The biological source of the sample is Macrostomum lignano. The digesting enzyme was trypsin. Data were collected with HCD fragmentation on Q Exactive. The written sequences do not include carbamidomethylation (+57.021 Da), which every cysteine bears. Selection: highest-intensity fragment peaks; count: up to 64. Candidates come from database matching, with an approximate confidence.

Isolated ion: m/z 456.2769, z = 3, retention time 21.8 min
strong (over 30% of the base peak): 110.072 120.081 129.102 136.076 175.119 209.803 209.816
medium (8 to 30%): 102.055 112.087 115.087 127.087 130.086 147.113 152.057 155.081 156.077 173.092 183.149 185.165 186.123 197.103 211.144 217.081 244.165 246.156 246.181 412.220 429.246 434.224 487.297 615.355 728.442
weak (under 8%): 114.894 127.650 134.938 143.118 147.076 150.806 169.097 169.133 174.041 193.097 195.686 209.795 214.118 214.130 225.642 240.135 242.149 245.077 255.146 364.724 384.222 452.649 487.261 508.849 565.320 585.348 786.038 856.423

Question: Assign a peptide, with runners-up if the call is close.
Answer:
- KVSNPLIQSRPK | near certain

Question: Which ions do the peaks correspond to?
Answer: imm(R-NH3) at 112.087 | y1-H2O at 129.102 | y1-NH3 at 130.086 | y1 at 147.113 | b2-NH3 at 211.144 | y2 at 244.165 | y6++ at 364.724 | b4-NH3 at 412.220 | b4 at 429.246 | y4 at 487.297 | y5 at 615.355 | y6 at 728.442

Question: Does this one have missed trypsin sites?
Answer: The number of missed sites is 1: after K1.

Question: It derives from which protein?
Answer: 60S ribosomal protein L7a (BOX15_Mlig021648g1, A0A267FBS2), residues 30 to 41; number of other genes with the same peptide: 2.

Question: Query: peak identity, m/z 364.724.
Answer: m/z 364.724 is due to y6++, that is, the last 6 residues (IQSRPK), charge 2+.

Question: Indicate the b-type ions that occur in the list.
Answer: b4.